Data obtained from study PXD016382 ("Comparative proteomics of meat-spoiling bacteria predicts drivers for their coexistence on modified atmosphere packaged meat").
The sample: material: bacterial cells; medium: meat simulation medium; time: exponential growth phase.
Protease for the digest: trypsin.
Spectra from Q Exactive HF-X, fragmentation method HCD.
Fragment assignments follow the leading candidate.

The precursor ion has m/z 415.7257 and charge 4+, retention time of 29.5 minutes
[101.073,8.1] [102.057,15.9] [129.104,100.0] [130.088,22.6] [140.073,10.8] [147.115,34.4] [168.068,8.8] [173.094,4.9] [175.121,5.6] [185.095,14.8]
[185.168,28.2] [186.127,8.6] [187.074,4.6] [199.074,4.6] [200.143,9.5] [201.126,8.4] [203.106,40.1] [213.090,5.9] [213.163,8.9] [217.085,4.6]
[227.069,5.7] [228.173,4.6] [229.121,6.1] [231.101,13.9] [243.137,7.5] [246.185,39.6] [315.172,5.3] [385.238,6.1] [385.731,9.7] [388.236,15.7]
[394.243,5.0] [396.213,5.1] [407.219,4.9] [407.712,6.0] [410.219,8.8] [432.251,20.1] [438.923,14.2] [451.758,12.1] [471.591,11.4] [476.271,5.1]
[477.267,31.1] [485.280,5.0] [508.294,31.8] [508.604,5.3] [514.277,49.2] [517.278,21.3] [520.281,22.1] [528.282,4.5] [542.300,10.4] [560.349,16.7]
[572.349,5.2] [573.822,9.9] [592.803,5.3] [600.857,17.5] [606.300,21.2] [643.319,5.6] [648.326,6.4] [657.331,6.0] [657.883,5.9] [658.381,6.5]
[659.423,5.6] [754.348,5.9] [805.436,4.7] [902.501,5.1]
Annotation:
101.073	imm(Q)
102.057	imm(E)
129.104	y1-H2O+
130.088	y1-NH3+
147.115	y1+
186.127	int GK
187.074	int GE
201.126	int LD-CO
203.106	a2+
213.090	b2-H2O+
228.173	y2-H2O+
229.121	int LD
231.101	b2+
246.185	y2+
315.172	int KGE
385.238	y7-H2O++
385.731	y7-NH3++
394.243	y7++
410.219	b11+++
432.251	y4+
438.923	y12+++
451.758	y8++
477.267	y13+++
485.280	int KLDQ
520.281	y14+++
560.349	y5+
572.349	y10++
600.857	y11++
657.883	y12++
658.381	y12++ iso1
659.423	y6+
902.501	y8+
Candidates:
1. TEDNGKLDQVKGEVK (0.99)
Modified residues: none
Molecular formula: C69H118N20O27
Theoretical neutral mass: 1658.8475 Da
Precursor error: +15.7 ppm
Intensity explained: 60%
Backbone bonds with an ion: 12 of 14
From protein: CsbD family protein (CKN69_06385, A0A2R8A3H7)
Location: 2-16
Organism: Carnobacterium divergens
Stretches of unproven order: K6-L7, G12-E13